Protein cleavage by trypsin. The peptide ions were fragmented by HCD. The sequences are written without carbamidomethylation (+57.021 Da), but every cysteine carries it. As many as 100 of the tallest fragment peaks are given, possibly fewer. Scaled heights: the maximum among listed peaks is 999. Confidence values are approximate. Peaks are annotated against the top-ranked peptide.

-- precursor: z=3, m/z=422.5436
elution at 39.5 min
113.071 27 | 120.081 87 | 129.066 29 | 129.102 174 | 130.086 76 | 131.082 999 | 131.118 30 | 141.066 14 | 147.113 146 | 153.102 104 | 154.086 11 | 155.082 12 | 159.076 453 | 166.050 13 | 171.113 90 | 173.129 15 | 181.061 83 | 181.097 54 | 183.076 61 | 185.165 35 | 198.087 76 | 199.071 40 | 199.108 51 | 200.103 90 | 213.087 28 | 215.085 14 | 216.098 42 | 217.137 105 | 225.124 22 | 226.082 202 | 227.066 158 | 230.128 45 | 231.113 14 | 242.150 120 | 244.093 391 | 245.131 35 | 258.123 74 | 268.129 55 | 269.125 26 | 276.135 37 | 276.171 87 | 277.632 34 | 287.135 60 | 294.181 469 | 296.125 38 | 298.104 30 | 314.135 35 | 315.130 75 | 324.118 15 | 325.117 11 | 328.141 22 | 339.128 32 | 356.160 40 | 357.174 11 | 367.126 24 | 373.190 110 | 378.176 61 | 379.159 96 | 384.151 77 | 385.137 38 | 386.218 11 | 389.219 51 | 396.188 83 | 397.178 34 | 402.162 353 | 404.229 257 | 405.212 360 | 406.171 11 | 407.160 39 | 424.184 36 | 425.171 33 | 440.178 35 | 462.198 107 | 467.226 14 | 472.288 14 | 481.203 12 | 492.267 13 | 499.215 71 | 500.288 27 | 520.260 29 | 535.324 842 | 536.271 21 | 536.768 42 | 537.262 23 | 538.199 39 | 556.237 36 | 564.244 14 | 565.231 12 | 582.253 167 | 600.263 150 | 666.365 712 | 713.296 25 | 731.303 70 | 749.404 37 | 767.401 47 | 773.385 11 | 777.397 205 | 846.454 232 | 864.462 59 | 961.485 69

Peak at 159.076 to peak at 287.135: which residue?
Delta = 128.059; match: glutamine (Q) (residue mass 128.059).

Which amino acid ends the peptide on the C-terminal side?
Lysine (K).

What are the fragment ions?
  147.113 y1 +K
  294.181 y2 +F
  535.324 y4 +LQ
  666.365 y5 +M
  864.462 y7 +PT
  159.076 b2 +SA
  287.135 b3 +Q
  402.162 b4 +D
  499.215 b5 +P
  600.263 b6 +T
  731.303 b7 +M
  129.102 y1-18
  130.086 y1-17
  276.171 y2-18
  404.229 y3-18
  405.212 y3-17
  749.404 y6-18
  846.454 y7-18
  961.485 y8-18
  141.066 b2-18
  269.125 b3-18
  384.151 b4-18
  385.137 b4-17
  481.203 b5-18
  582.253 b6-18
  713.296 b7-18
  131.082 a2
  171.113 internal PT-28
  181.097 internal PT-18
  199.108 internal PT
  200.103 internal AQ
  213.087 internal DP
  216.098 internal QD-28
  217.137 internal ML-28
  242.150 internal LQ
  244.093 internal QD
  245.131 internal ML
  276.135 internal QF
  296.125 internal DPT-18
  314.135 internal DPT
  315.130 internal AQD
  373.190 internal MLQ
  389.219 internal LQF
  520.260 internal MLQF
  120.081 immonium F

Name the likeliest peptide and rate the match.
{"SAQDPTMLQFK": "near certain, 99%"}

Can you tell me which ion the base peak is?
m/z 131.082 is labelled a2, which refers to the first 2 residues (SA), charge 1+, minus CO.

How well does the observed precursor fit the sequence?
Theoretical m/z = 422.5447, thus error = -2.5 ppm.

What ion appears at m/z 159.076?
Identity of m/z 159.076: b2 - the first 2 residues (SA), charge 1+.

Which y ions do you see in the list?
y1, y2, y4, y5 and y7.